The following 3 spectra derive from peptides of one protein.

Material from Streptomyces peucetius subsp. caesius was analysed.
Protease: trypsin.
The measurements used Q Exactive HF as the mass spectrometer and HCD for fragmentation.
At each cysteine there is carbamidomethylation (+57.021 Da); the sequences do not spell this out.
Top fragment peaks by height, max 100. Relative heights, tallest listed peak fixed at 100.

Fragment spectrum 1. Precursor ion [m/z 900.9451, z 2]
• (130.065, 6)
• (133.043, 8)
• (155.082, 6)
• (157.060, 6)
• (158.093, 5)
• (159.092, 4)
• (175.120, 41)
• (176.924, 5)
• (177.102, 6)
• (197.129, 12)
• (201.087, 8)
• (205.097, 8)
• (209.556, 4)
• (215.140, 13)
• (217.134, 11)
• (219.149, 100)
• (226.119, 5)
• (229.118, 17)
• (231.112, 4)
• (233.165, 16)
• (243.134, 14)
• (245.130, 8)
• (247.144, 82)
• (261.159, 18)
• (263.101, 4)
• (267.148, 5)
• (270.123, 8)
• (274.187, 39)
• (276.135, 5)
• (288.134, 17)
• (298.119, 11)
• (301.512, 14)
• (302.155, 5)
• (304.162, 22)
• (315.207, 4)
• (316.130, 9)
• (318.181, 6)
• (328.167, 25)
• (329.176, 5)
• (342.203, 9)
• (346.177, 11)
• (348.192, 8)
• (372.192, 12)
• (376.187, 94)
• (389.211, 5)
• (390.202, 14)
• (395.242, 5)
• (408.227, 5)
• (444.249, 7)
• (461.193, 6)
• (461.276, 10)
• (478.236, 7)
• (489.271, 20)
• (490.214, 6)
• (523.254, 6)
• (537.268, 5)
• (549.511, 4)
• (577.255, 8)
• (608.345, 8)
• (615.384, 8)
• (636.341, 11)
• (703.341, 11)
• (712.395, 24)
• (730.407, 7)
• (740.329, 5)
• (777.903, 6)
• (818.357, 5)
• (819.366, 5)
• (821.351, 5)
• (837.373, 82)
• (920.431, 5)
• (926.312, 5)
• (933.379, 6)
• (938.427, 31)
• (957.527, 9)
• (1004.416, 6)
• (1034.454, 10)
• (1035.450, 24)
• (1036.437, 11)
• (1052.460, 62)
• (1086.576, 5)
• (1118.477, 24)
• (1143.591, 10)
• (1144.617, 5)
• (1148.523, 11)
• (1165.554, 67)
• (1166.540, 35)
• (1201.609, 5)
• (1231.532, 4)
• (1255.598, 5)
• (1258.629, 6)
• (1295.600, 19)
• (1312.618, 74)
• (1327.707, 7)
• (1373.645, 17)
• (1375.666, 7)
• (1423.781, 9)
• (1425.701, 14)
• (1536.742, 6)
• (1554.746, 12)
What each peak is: 175.120 is y1 +R | 304.162 is y2 +E | 577.255 is y5 +SGE | 740.329 is y6 +Y | 837.373 is y7 +P | 938.427 is y8 +T | 1052.460 is y9 +N | 1165.554 is y10 +L | 1312.618 is y11 +F | 1425.701 is y12 +I | 1554.746 is y13 +E | 247.144 is b2 +FV | 376.187 is b3 +E | 489.271 is b4 +I | 636.341 is b5 +F | 158.093 is y1-NH3 | 819.366 is y7-H2O | 1034.454 is y9-H2O | 1035.450 is y9-NH3 | 1148.523 is y10-NH3 | 1295.600 is y11-NH3 | 1536.742 is y13-H2O | 219.149 is a2 | 348.192 is a3 | 461.276 is a4 | 608.345 is a5 | 215.140 is internal EI-CO | 229.118 is internal VE | 233.165 is internal IF-CO | 243.134 is internal EI | 261.159 is internal IF | 342.203 is internal VEI | 372.192 is internal EIF-H2O | 390.202 is internal EIF
Proposed peptide: FVEIFLNTPYSGEER
Chance of being right: 99%

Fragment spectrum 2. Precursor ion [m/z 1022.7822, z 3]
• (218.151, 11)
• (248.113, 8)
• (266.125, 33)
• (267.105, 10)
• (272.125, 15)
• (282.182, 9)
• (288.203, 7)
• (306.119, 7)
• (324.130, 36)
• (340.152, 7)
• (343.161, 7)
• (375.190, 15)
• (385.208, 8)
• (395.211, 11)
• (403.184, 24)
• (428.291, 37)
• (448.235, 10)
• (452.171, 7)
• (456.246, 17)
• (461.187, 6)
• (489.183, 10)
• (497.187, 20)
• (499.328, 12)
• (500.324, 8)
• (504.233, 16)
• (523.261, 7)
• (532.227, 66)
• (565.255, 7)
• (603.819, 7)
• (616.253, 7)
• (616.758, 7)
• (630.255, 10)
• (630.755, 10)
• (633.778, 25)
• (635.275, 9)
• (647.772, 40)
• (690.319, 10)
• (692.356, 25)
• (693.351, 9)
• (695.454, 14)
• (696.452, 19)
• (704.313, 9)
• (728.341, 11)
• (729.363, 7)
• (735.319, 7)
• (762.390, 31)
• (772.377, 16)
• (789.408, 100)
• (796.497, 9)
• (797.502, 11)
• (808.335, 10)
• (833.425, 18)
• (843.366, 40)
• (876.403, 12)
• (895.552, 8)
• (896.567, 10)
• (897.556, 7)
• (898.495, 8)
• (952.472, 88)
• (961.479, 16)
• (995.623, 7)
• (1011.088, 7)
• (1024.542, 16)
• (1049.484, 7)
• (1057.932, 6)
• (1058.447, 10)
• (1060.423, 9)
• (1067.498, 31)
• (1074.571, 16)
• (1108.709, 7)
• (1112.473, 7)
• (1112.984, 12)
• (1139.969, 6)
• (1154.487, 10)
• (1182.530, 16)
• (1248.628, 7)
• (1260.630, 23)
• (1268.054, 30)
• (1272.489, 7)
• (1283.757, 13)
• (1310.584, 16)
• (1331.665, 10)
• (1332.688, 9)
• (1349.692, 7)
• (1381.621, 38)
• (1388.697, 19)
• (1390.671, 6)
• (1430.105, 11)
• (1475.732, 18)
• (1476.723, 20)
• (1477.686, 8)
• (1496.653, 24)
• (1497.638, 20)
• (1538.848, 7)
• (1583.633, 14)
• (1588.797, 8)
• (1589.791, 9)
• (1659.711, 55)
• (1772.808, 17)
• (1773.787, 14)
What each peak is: 288.203 is y2 +LR | 448.235 is y3 +C | 692.356 is y5 +PF | 789.408 is y6 +P | 395.211 is y6^2+ | 952.472 is y7 +Y | 1067.498 is y8 +D | 1182.530 is y9 +D | 1310.584 is y10 +Q | 1381.621 is y11 +A | 1496.653 is y12 +D | 1659.711 is y13 +Y | 1772.808 is y14 +I | 1112.473 is y18^2+ | 1268.054 is y21^2+ +PVD | 266.125 is b3 +AHG | 403.184 is b4 +H | 532.227 is b5 +E | 728.341 is b7 +PV | 843.366 is b8 +D | 1060.423 is b10 +CG | 647.772 is b12^2+ +PH | 704.313 is b13^2+ +I | 1057.932 is b19^2+ | 772.377 is y6-NH3 | 1049.484 is y8-H2O | 248.113 is b3-H2O | 375.190 is a4 | 504.233 is a5 | 306.119 is internal GHE-H2O | 324.130 is internal GHE | 452.171 is internal CGPH | 461.187 is internal HGHE | 1112.984 is y18^2+ isotope
Proposed peptide: AHGHEPVDCGPHIYDAQDDYPPFCLR
Chance of being right: 99%
Looks chimeric with: AAEIALSGAGEIQAPAAGAYGR, 2+, precursor 1022.53. Ions: 272.125 is b3 | 385.208 is b4 | 456.246 is b5 | 523.261 is y5 | 762.390 is y8 | 833.425 is y9 | 961.479 is y10 | 1074.571 is y11 | 1260.630 is y13 | 1331.665 is y14 | 1388.697 is y15 | 1475.732 is y16

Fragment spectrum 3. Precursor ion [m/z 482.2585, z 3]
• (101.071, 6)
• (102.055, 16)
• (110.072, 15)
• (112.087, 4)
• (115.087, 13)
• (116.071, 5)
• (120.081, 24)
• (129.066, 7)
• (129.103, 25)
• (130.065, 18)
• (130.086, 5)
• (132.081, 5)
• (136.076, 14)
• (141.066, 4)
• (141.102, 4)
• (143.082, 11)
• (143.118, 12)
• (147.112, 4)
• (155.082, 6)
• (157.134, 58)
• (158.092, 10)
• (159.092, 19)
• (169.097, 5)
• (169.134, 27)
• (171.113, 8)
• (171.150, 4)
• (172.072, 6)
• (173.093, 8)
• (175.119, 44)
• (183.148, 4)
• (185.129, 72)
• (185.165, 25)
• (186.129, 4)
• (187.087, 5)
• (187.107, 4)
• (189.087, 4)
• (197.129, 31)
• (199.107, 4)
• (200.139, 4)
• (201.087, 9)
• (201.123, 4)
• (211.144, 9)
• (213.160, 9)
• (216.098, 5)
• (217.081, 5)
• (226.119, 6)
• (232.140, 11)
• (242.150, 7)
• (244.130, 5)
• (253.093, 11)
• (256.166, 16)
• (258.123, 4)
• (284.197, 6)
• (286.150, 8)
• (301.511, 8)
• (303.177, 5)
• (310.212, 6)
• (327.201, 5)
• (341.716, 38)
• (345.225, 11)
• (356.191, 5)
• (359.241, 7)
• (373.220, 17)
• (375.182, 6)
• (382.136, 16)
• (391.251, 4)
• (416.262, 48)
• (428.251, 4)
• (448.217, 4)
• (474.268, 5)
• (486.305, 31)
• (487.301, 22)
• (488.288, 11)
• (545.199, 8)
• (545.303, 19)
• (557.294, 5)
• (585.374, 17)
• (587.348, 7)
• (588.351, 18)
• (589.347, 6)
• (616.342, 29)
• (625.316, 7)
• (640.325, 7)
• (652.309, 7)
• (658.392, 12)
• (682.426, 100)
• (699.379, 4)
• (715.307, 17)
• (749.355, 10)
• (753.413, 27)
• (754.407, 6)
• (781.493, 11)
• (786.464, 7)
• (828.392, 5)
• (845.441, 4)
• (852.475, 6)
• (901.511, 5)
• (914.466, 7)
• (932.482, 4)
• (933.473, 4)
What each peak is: 175.119 is y1 +R | 232.140 is y2 +G | 345.225 is y3 +L | 416.262 is y4 +A | 487.301 is y5 +A | 588.351 is y6 +T | 845.441 is y8 +EQ | 932.482 is y9 +S | 143.082 is b2 +AA | 256.166 is b3 +L | 327.201 is b4 +A | 158.092 is y1-NH3 | 699.379 is y7-NH3 | 914.466 is y9-H2O | 115.087 is a2 | 101.071 is imm(Q) | 102.055 is imm(E) | 112.087 is imm(R-NH3) | 159.092 is imm(W)
Proposed peptide: AALAWSEQTAALGR
Chance of being right: 99%
Looks chimeric with: KALDEAEGNVDKAVEALR, 4+, precursor 482.76. Ions: 200.139 is b2 | 359.241 is y3 | 428.251 is b4 | 557.294 is b5 | 587.348 is y5 | 658.392 is y6 | 901.511 is y8

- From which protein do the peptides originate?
  Ribose-5-phosphate isomerase B (OGH68_11975, A0ABY6I576).

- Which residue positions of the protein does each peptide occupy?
  AHGHEPVDCGPHIYDAQDDYPPFCLR (24-49), AALAWSEQTAALGR (84-97), FVEIFLNTPYSGEER (120-134).

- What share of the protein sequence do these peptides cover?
  55 of 162 residues; coverage 34%.